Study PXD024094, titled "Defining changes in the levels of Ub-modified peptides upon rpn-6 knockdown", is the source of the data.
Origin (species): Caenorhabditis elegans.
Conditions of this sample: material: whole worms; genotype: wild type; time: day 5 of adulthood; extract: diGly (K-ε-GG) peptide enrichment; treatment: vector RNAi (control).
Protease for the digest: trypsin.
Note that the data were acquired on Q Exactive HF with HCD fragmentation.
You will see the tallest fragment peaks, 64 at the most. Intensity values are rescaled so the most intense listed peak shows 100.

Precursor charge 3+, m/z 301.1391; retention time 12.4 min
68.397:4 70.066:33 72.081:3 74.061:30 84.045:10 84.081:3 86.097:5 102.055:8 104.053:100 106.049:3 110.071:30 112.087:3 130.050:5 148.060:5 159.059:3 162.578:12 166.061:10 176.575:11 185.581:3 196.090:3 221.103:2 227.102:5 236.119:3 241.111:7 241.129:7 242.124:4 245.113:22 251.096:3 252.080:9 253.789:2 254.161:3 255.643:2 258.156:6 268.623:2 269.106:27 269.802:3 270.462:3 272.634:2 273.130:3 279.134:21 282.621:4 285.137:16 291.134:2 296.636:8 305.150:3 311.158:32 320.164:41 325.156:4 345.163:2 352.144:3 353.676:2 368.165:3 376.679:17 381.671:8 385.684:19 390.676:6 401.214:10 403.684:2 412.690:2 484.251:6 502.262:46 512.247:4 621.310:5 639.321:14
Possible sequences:
1. MMHTRPE, probability 99%
Modified residues: none; Chemical formula: C36H60N12O11S2; Theoretical neutral mass: 900.3946 Da; Explained intensity: 71%; Bonds covered: 6 of 6; Precursor neutral mass: 900.395 Da; Specificity: one end was not made by the enzyme; Order not fixed by the main ion series: none
Peak assignments:
68.397 4 unassigned
70.066 33 immonium P
72.081 3 unassigned
74.061 30 immonium T
84.045 10 immonium E-H2O
84.081 3 unassigned
86.097 5 unassigned
102.055 8 immonium E
104.053 100 immonium M
106.049 3 unassigned
110.071 30 immonium H
112.087 3 immonium R-NH3
130.050 5 y1-H2O
148.060 5 y1
159.059 3 unassigned
162.578 12 unassigned
166.061 10 unassigned
176.575 11 unassigned
185.581 3 unassigned
196.090 3 unassigned
221.103 2 unassigned
227.102 5 y2-H2O
236.119 3 unassigned
241.111 7 int MH-CO
241.129 7 unassigned
242.124 4 unassigned
245.113 22 y2
251.096 3 unassigned
252.080 9 unassigned
253.789 2 unassigned
254.161 3 int RP
255.643 2 unassigned
258.156 6 int TR
268.623 2 unassigned
269.106 27 int MH
269.802 3 unassigned
270.462 3 unassigned
272.634 2 unassigned
273.130 3 unassigned
279.134 21 unassigned
282.621 4 unassigned
285.137 16 unassigned
291.134 2 unassigned
296.636 8 unassigned
305.150 3 unassigned
311.158 32 y5-H2O++
320.164 41 y5++
325.156 4 unassigned
345.163 2 unassigned
352.144 3 unassigned
353.676 2 unassigned
368.165 3 unassigned
376.679 17 y6-H2O++
381.671 8 unassigned
385.684 19 y6++
390.676 6 unassigned
401.214 10 y3
403.684 2 unassigned
412.690 2 unassigned
484.251 6 y4-H2O
502.262 46 y4
512.247 4 unassigned
621.310 5 y5-H2O
639.321 14 y5